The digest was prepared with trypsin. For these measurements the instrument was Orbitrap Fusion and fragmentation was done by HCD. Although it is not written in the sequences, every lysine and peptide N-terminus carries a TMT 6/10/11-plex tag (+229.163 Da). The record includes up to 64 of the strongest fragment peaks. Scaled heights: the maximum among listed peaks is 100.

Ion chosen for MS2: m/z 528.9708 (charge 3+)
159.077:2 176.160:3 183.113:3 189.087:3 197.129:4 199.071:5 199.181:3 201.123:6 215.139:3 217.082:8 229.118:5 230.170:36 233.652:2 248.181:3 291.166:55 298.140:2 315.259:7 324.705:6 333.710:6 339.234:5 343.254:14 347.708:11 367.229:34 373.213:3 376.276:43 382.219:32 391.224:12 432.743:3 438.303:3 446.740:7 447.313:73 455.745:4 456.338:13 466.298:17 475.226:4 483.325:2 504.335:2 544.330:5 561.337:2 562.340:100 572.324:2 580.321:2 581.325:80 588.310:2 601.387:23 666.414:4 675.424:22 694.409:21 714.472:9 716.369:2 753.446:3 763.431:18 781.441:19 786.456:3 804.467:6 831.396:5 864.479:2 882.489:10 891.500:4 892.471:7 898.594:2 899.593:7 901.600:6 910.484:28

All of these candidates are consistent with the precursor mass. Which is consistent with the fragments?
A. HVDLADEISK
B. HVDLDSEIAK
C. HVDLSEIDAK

Select C (HVDLSEIDAK). b and y ions matched in the spectrum: 9 for A, 10 for B and 17 for C.

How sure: very strong
Peak assignments:
- LS-18 internal, 183.113
- SE-28 internal, 189.087
- SE-18 internal, 199.071
- LS internal, 201.123
- SE internal, 217.082
- DL internal, 229.118
- intact tag, 230.170
- b2^2+, 233.652
- b3^2+, 291.166
- a1, 339.234
- b4^2+, 347.708
- b1, 367.229
- y1, 376.276
- b5-18^2+, 382.219
- b5^2+, 391.224
- a2, 438.303
- b6-18^2+, 446.740
- y2, 447.313
- b6^2+, 455.745
- b2, 466.298
- y3-18, 544.330
- y3, 562.340
- b3, 581.325
- a4, 666.414
- y4, 675.424
- b4, 694.409
- a5, 753.446
- b5-18, 763.431
- b5, 781.441
- y5-18, 786.456
- y5, 804.467
- a6, 882.489
- y6, 891.500
- b6-18, 892.471
- b6, 910.484